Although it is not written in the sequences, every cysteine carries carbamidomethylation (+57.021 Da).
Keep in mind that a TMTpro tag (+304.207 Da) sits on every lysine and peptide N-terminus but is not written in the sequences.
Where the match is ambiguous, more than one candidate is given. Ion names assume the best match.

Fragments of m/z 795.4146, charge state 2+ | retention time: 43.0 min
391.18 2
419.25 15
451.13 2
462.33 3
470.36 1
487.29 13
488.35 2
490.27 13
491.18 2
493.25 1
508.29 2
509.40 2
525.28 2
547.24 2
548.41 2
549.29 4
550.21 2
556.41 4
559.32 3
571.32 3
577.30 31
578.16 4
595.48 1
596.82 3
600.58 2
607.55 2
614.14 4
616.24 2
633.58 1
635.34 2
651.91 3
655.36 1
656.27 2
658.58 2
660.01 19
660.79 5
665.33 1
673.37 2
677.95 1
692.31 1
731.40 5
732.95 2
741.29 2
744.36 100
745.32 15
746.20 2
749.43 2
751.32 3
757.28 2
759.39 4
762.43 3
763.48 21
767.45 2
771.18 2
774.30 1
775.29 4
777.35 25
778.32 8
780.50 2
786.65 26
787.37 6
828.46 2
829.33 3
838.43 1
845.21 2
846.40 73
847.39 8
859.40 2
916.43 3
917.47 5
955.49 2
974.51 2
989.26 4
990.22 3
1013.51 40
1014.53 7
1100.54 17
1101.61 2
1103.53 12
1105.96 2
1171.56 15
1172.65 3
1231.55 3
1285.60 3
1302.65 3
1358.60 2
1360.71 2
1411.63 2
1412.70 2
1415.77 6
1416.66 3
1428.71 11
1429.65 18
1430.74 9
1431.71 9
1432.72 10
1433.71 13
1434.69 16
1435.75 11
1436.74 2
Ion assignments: y(4) at 487.29; y(5) at 616.24; y(6) at 673.37; y(7) at 744.36; y(8) at 859.40; y(9) at 916.43; y(10) at 1013.51; y(11) at 1100.54; y(12) at 1171.56; b(1) at 419.25; b(2) at 490.27; b(3) at 577.30; b(5) at 731.40; b(6) at 846.40; b(7) at 917.47; b(8) at 974.51; b(9) at 1103.53; b(10) at 1231.55; b(11) at 1302.65; b(12) at 1415.77; b(3)-H2O at 559.32; b(6)-NH3 at 829.33; b(11)-NH3 at 1285.60; a(2) at 462.33; a(3) at 549.29; precursor-H2O²⁺ at 786.65; y(4)+i at 488.35; b(2)+i at 491.18; b(3)+i at 578.16; y(7)+i at 745.32; b(6)+i at 847.39; y(10)+i at 1014.53; y(11)+i at 1101.61; y(12)+i at 1172.65; b(12)+i at 1416.66
Best match: NASPGDAGEQAIR [almost certain, 99%]
Precursor mass error: +1.0 ppm
Matched intensity: 61%
Bonds covered: 12 of 12
Source protein: Vinculin (Vcl, P85972)
Residues: 288-300
Precursor neutral mass: 1588.815 Da

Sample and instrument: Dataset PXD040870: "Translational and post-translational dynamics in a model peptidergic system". The analysed material came from Rattus norvegicus. Sample conditions: strain: Sprague Dawley; material: supraoptic nucleus (neuronal cell bodies); group: treatments mixed within TMT plex: control and 48 h water deprivation; fraction: 12. Protease: trypsin. Acquisition details: instrument Orbitrap Fusion Lumos, fragmentation CID. Expect fragment mass errors of up to 0.5 m/z.